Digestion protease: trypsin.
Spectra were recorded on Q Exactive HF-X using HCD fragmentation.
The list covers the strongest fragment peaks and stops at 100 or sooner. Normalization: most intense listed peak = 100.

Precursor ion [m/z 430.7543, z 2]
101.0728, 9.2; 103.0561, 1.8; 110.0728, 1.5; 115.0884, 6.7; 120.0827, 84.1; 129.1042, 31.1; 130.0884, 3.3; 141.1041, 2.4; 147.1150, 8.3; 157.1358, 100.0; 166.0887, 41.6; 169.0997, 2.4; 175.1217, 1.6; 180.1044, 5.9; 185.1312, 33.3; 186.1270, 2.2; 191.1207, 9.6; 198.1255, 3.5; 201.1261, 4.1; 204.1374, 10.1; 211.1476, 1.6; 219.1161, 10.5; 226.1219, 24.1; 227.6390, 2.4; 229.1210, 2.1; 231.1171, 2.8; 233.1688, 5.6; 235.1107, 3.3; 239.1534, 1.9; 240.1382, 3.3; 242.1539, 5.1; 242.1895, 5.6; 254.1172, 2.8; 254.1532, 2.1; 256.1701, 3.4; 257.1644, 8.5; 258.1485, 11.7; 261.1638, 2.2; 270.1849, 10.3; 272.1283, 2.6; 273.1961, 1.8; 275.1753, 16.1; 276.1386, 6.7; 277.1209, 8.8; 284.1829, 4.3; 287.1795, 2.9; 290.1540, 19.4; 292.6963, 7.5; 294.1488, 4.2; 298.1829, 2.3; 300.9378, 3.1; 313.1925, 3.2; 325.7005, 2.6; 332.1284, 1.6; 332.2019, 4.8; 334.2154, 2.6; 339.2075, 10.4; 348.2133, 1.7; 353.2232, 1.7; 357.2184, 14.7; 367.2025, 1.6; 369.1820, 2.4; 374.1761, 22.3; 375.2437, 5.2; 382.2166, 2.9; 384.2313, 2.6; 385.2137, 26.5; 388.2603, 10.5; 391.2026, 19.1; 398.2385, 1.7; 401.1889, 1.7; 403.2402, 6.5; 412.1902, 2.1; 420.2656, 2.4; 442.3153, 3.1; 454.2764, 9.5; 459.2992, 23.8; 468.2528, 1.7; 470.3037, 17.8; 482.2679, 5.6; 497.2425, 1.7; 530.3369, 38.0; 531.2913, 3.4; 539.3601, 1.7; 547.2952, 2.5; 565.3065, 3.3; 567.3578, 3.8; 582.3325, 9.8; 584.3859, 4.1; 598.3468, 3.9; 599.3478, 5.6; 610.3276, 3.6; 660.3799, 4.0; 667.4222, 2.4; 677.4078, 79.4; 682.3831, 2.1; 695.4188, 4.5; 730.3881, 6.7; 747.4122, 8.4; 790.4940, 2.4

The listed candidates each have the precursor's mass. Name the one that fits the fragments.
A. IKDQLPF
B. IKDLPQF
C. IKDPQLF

IKDLPQF, listed as B. Per candidate, the matched b and y ions number 7 for A, 11 for B and 8 for C.

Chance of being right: 0.99
Fragment annotation: 120.0827 [immonium F], 677.4078 [b6-H2O], 166.0887 [y1], 374.1761 [y3-NH3], 391.2026 [y3], 470.3037 [b4], 275.1753 [b5-H2O^2], 357.2184 [b3], 339.2075 [b3-H2O], 101.0728 [immonium Q], 277.1209 [y2-NH3], 747.4122 [y6], 276.1386 [y2-H2O], 730.3881 [y6-NH3], 242.1895 [b2], 695.4188 [b6], 284.1829 [b5^2], 294.1488 [y2], 567.3578 [b5], 667.4222 [a6], 539.3601 [a5], 348.2133 [b6^2]
Apparently also in the isolation window: ALFAALQK, charge 2, m/z 431.27; its peaks: 147.1150 [y1], 185.1312 [b2], 332.2019 [b3], 388.2603 [y3], 403.2402 [b4], 459.2992 [y4], 530.3369 [y5], 790.4940 [y7]